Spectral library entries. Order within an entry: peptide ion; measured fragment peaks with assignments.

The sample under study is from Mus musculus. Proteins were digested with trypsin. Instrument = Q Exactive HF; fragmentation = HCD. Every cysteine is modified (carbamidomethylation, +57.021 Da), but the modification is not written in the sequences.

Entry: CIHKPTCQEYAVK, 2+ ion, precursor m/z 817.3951
peak_mz = 129.102 intensity = 243 ann = y(1)-H2O / peak_mz = 129.112 intensity = 52 / peak_mz = 139.471 intensity = 61 / peak_mz = 147.113 intensity = 126 ann = y(1) / peak_mz = 212.672 intensity = 114 / peak_mz = 246.127 intensity = 195 ann = a(2) / peak_mz = 246.180 intensity = 109 ann = y(2) / peak_mz = 248.150 intensity = 105
peak_mz = 266.160 intensity = 391 ann = int(HK) / peak_mz = 276.146 intensity = 70 / peak_mz = 294.155 intensity = 92 / peak_mz = 303.957 intensity = 121 / peak_mz = 317.217 intensity = 78 ann = y(3) / peak_mz = 331.612 intensity = 55 / peak_mz = 394.154 intensity = 65 / peak_mz = 411.181 intensity = 529 ann = b(3)
peak_mz = 480.281 intensity = 97 ann = y(4) / peak_mz = 522.252 intensity = 69 ann = b(4)-NH3 / peak_mz = 539.275 intensity = 380 ann = b(4) / peak_mz = 589.298 intensity = 58 / peak_mz = 612.806 intensity = 78 / peak_mz = 624.963 intensity = 58 / peak_mz = 645.290 intensity = 74 / peak_mz = 651.419 intensity = 59
peak_mz = 659.294 intensity = 83 ann = b(10) 2+ / peak_mz = 680.837 intensity = 98 ann = y(11) 2+ / peak_mz = 694.803 intensity = 149 ann = b(11) 2+ / peak_mz = 850.335 intensity = 96 / peak_mz = 864.445 intensity = 66 / peak_mz = 1095.511 intensity = 999 ann = y(9) / peak_mz = 1223.594 intensity = 196 ann = y(10) / peak_mz = 1339.721 intensity = 82
peak_mz = 1340.732 intensity = 93 / peak_mz = 1388.626 intensity = 64
Certainty: 0.99

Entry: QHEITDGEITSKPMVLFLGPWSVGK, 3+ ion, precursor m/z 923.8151
peak_mz = 198.122 intensity = 53 ann = int(SK-H2O) / peak_mz = 201.105 intensity = 61 ann = int(PM-CO) / peak_mz = 204.134 intensity = 167 ann = y(2) / peak_mz = 216.134 intensity = 219 ann = int(SK) / peak_mz = 220.119 intensity = 85 / peak_mz = 221.103 intensity = 149 / peak_mz = 229.100 intensity = 135 ann = int(PM) / peak_mz = 248.114 intensity = 188 ann = b(2)-H2O
peak_mz = 249.098 intensity = 436 ann = b(2)-NH3 / peak_mz = 266.125 intensity = 152 ann = b(2) / peak_mz = 303.203 intensity = 80 ann = y(3) / peak_mz = 317.182 intensity = 89 ann = int(TSK) / peak_mz = 328.169 intensity = 145 ann = int(PMV) / peak_mz = 377.156 intensity = 70 ann = b(3)-H2O / peak_mz = 378.140 intensity = 426 ann = b(3)-NH3 / peak_mz = 390.235 intensity = 122 ann = y(4)
peak_mz = 395.167 intensity = 143 ann = b(3) / peak_mz = 441.254 intensity = 69 ann = int(PMVL) / peak_mz = 463.227 intensity = 136 / peak_mz = 490.239 intensity = 67 ann = b(4)-H2O / peak_mz = 491.224 intensity = 204 ann = b(4)-NH3 / peak_mz = 508.252 intensity = 55 ann = b(4) / peak_mz = 574.261 intensity = 64 / peak_mz = 588.324 intensity = 57 ann = int(PMVLF)
peak_mz = 592.275 intensity = 64 ann = b(5)-NH3 / peak_mz = 673.366 intensity = 201 ann = y(6) / peak_mz = 701.410 intensity = 62 ann = int(PMVLFL) / peak_mz = 706.311 intensity = 116 ann = b(6)-H2O / peak_mz = 707.304 intensity = 143 ann = b(6)-NH3 / peak_mz = 730.388 intensity = 533 ann = y(7) / peak_mz = 764.322 intensity = 56 ann = b(7)-NH3 / peak_mz = 843.474 intensity = 254 ann = y(8)
peak_mz = 892.380 intensity = 154 ann = b(8)-H2O / peak_mz = 893.366 intensity = 300 ann = b(8)-NH3 / peak_mz = 910.388 intensity = 125 ann = b(8) / peak_mz = 917.822 intensity = 62 / peak_mz = 918.146 intensity = 175 ann = precursor-NH3 3+ / peak_mz = 990.541 intensity = 373 ann = y(9) / peak_mz = 1005.465 intensity = 133 ann = b(9)-H2O / peak_mz = 1006.455 intensity = 197 ann = b(9)-NH3
peak_mz = 1023.489 intensity = 100 / peak_mz = 1024.062 intensity = 57 / peak_mz = 1024.550 intensity = 82 / peak_mz = 1088.500 intensity = 74 / peak_mz = 1089.490 intensity = 125 / peak_mz = 1103.625 intensity = 328 ann = y(10) / peak_mz = 1106.504 intensity = 69 ann = b(10)-H2O / peak_mz = 1107.506 intensity = 100 ann = b(10)-NH3
peak_mz = 1131.604 intensity = 144 ann = y(21) 2+ / peak_mz = 1158.517 intensity = 61 / peak_mz = 1175.526 intensity = 68 / peak_mz = 1176.521 intensity = 95 / peak_mz = 1188.149 intensity = 62 ann = y(22) 2+ / peak_mz = 1193.551 intensity = 102 ann = b(11)-H2O / peak_mz = 1202.694 intensity = 145 ann = y(11) / peak_mz = 1211.555 intensity = 76 ann = b(11)
peak_mz = 1252.662 intensity = 113 ann = y(23) 2+ / peak_mz = 1321.635 intensity = 82 ann = b(12)-H2O / peak_mz = 1322.632 intensity = 101 ann = b(12)-NH3 / peak_mz = 1333.736 intensity = 82 ann = y(12) / peak_mz = 1430.786 intensity = 999 ann = y(13) / peak_mz = 1645.939 intensity = 57 / peak_mz = 1646.884 intensity = 65 / peak_mz = 1746.990 intensity = 62
Certainty: 0.99

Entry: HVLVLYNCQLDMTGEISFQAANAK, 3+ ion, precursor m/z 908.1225
peak_mz = 200.139 intensity = 196 ann = y(2)-H2O / peak_mz = 201.087 intensity = 199 / peak_mz = 201.123 intensity = 363 ann = y(2)-NH3 / peak_mz = 215.139 intensity = 201 / peak_mz = 228.135 intensity = 184 / peak_mz = 229.119 intensity = 290 / peak_mz = 232.112 intensity = 292 / peak_mz = 288.204 intensity = 161
peak_mz = 303.936 intensity = 238 / peak_mz = 303.971 intensity = 205 / peak_mz = 315.168 intensity = 163 ann = y(3)-NH3 / peak_mz = 375.226 intensity = 163 / peak_mz = 403.230 intensity = 161 ann = y(4) / peak_mz = 449.287 intensity = 364 ann = b(4) / peak_mz = 474.265 intensity = 265 ann = y(5) / peak_mz = 496.754 intensity = 368
peak_mz = 497.249 intensity = 284 / peak_mz = 562.373 intensity = 311 ann = b(5) / peak_mz = 618.324 intensity = 470 / peak_mz = 706.351 intensity = 332 / peak_mz = 725.437 intensity = 163 ann = b(6) / peak_mz = 731.403 intensity = 261 / peak_mz = 735.401 intensity = 180 / peak_mz = 740.903 intensity = 168
peak_mz = 741.414 intensity = 375 / peak_mz = 749.390 intensity = 216 ann = y(7) / peak_mz = 836.424 intensity = 457 ann = y(8) / peak_mz = 839.470 intensity = 184 ann = b(7) / peak_mz = 846.534 intensity = 261 / peak_mz = 855.436 intensity = 599 / peak_mz = 876.465 intensity = 999 / peak_mz = 878.448 intensity = 236
peak_mz = 891.432 intensity = 163 / peak_mz = 905.456 intensity = 188 / peak_mz = 949.509 intensity = 322 ann = y(9) / peak_mz = 975.534 intensity = 685 / peak_mz = 976.525 intensity = 474 / peak_mz = 993.491 intensity = 179 / peak_mz = 1026.494 intensity = 198 / peak_mz = 1029.497 intensity = 187
peak_mz = 1051.512 intensity = 190 / peak_mz = 1067.464 intensity = 159 / peak_mz = 1074.602 intensity = 239 / peak_mz = 1095.533 intensity = 202 / peak_mz = 1097.534 intensity = 185 / peak_mz = 1122.578 intensity = 208 / peak_mz = 1127.560 intensity = 183 ann = b(9) / peak_mz = 1135.578 intensity = 463 ann = y(11)
peak_mz = 1136.566 intensity = 317 / peak_mz = 1166.489 intensity = 159 / peak_mz = 1168.577 intensity = 331 / peak_mz = 1188.474 intensity = 247 / peak_mz = 1196.556 intensity = 216 / peak_mz = 1236.618 intensity = 541 ann = y(12) / peak_mz = 1238.634 intensity = 184 / peak_mz = 1241.638 intensity = 195
peak_mz = 1267.551 intensity = 160 / peak_mz = 1301.561 intensity = 179 / peak_mz = 1345.746 intensity = 162 / peak_mz = 1355.668 intensity = 238 ann = b(11) / peak_mz = 1493.747 intensity = 201 / peak_mz = 1494.773 intensity = 243 / peak_mz = 1565.807 intensity = 198 / peak_mz = 1728.838 intensity = 164
Certainty: 0.90